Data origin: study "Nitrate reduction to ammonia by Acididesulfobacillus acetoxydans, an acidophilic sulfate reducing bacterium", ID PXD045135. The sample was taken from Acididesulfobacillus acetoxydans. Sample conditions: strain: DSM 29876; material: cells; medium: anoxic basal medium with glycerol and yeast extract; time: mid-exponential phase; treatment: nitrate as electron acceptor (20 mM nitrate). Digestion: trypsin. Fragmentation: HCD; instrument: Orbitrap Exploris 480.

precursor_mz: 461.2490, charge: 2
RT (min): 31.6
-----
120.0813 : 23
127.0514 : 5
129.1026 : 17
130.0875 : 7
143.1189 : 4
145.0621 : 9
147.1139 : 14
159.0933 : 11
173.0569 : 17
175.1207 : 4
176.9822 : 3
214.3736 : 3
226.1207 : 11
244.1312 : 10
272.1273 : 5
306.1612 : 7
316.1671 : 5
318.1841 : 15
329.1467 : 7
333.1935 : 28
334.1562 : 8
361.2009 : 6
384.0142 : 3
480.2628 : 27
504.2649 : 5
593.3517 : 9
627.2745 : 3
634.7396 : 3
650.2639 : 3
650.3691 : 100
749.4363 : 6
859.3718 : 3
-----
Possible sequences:
1) DGVGIFWK | high
Theoretical neutral mass: 920.4756 Da; Error: +8.5 ppm; Cleavages seen: 6 of 7; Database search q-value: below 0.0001; Neutral mass: 920.483 Da; Order not shown by the fragments: D1-G2
Fragment ions: 147.1139 is y1; 333.1935 is y2; 480.2628 is y3; 593.3517 is y4; 650.3691 is y5; 749.4363 is y6; 173.0569 is b2; 272.1273 is b3; 329.1467 is b4; 129.1026 is y1-18; 130.0875 is y1-17; 316.1671 is y2-17; 145.0621 is a2; 244.1312 is a3; 306.1612 is internal FW-28; 318.1841 is internal GIF; 334.1562 is internal FW; 504.2649 is internal GIFW; 120.0813 is imm. F; 159.0933 is imm. W